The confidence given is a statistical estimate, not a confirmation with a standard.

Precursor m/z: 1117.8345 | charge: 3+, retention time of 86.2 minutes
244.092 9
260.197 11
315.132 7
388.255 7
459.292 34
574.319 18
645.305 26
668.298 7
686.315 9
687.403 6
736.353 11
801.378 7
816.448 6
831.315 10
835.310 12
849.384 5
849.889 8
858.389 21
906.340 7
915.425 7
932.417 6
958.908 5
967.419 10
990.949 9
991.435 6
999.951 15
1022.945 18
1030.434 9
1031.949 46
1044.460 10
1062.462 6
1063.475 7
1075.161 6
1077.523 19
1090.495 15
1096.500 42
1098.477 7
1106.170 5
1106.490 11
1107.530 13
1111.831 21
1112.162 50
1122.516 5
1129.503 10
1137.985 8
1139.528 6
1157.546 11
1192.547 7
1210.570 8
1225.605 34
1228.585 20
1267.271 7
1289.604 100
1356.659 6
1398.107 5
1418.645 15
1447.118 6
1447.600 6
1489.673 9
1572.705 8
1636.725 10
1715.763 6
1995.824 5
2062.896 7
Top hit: ENAGGKETQELAKDEDM(+15.99)AEPDNM(+15.99)EIDAQIK - confident, 99%
Modifications: oxidation on M17 and oxidation on M23
Share of listed intensity explained: 79%
Measured neutral mass: 3350.482 Da
Matched peaks:
244.092 9 b2
260.197 11 y2
315.132 7 b3
388.255 7 y3
459.292 34 y4
574.319 18 y5
645.305 26 y11^2+
668.298 7 b7-18
686.315 9 b7
687.403 6 y6
736.353 11 b14^2+
801.378 7 none
816.448 6 y7
831.315 10 none
835.310 12 none
849.384 5 b16-18^2+
849.889 8 b16-17^2+
858.389 21 b16^2+
906.340 7 none
915.425 7 b9
932.417 6 none
958.908 5 b18-17^2+
967.419 10 b18^2+
990.949 9 none
991.435 6 none
999.951 15 none
1022.945 18 b19-18^2+
1030.434 9 none
1031.949 46 b19^2+
1044.460 10 b10
1062.462 6 y18^2+
1063.475 7 none
1075.161 6 none
1077.523 19 y9
1090.495 15 none
1096.500 42 precursor-64^3+
1098.477 7 none
1106.170 5 none
1106.490 11 none
1107.530 13 none
1111.831 21 precursor-18^3+
1112.162 50 precursor-17^3+
1122.516 5 none
1129.503 10 none
1137.985 8 b21^2+
1139.528 6 b11-18
1157.546 11 b11
1192.547 7 y10
1210.570 8 b12-18
1225.605 34 y11-64
1228.585 20 b12
1267.271 7 none
1289.604 100 y11
1356.659 6 b13
1398.107 5 y24^2+
1418.645 15 y12
1447.118 6 b26^2+
1447.600 6 none
1489.673 9 y13
1572.705 8 none
1636.725 10 y14
1715.763 6 b16
1995.824 5 y17
2062.896 7 b19

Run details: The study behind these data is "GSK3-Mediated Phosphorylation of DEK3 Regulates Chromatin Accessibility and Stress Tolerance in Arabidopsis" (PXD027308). Organism: Arabidopsis thaliana. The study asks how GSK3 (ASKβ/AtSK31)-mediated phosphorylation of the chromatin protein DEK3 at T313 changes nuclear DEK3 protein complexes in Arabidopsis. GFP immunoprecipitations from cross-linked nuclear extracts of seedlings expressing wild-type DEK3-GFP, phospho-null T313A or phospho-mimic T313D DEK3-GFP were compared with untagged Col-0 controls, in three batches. Experimental condition: material: seedling nuclei; time: 10 days old; genotype: DEK3 T313A-GFP (phospho-null); treatment: GFP immunoprecipitation; extract: anti-GFP pull-down of cross-linked nuclear extract. Protein cleavage by trypsin. Instrument and fragmentation method: Q Exactive, HCD.